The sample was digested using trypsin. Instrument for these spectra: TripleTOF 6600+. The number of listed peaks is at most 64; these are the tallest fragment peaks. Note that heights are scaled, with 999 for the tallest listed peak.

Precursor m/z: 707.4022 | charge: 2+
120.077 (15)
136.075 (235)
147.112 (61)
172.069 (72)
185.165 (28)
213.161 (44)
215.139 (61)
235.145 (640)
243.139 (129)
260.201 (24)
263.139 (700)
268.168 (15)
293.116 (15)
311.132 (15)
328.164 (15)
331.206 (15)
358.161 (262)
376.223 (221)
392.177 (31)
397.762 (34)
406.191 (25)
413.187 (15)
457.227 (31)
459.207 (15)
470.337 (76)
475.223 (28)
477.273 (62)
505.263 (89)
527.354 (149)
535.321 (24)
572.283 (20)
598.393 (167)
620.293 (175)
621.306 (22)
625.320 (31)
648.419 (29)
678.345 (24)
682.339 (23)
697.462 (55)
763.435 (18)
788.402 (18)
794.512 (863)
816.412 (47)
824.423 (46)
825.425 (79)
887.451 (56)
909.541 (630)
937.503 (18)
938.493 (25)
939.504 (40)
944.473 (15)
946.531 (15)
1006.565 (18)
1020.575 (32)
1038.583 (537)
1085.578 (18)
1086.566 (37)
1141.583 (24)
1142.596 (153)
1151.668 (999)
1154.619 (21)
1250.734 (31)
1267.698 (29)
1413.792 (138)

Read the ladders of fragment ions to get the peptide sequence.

A precursor at m/z 707.4022 with charge 2+ means a neutral mass of 1412.790 Da.

y ions, from the C-terminus, starting at water plus a proton (19.018):
y1 147.112: +128.094 = K
y2 260.201: +113.089 = L/I
y4 470.337: +210.136 = possibly L/I + P
y5 527.354: +57.017 = G
y6 598.393: +71.039 = A
y7 697.462: +99.069 = V
y8 794.512: +97.050 = P
y9 909.541: +115.029 = D
y10 1038.583: +129.042 = E
y11 1151.668: +113.085 = L/I
y12 1250.734: +99.066 = V
Subtracting the last y ion from MH+: 163.06 = Y

Start at 1.007 (a proton) and follow the b series from the N-terminus:
b2 263.139: +262.132 = possibly V + Y
b3 376.223: +113.084 = L/I
b4 505.263: +129.040 = E
b5 620.293: +115.030 = D
b7 816.412: +196.119 = possibly P + V
b8 887.451: +71.039 = A
b9 944.473: +57.022 = G
b11 1154.619: +210.146 = possibly L/I + P
b12 1267.698: +113.079 = L/I
Last b ion to MH+ minus water: 128.09 = K

These singly charged ions give only part of the sequence: YVLEDPVAG[210.146]LK. Read L as L or I.

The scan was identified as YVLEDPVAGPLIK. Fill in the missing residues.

Gap 210.146 -> PL (210.137)
The whole peptide comes to 1412.792 Da, against 1412.790 measured.

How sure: secure, 99%
Fragment assignments: y11 = 1151.668, y8 = 794.512, b2 = 263.139, a2 = 235.145, y9 = 909.541, y10 = 1038.583, internal-LED = 358.161, imm Y = 136.075, b3 = 376.223, b5 = 620.293, y6 = 598.393, y5 = 527.354, precursor = 1413.792, b4 = 505.263, y4 = 470.337, a4 = 477.273, y1 = 147.112, b8 = 887.451, y7 = 697.462, b7 = 816.412, internal-VL = 213.161, y8^2 = 397.762, y10-H2O = 1020.575, internal-VLED = 457.227, y12 = 1250.734, b12 = 1267.698, internal-VL-CO = 185.165, y2 = 260.201, internal-PVAGPL = 535.321, b11 = 1154.619, b9 = 944.473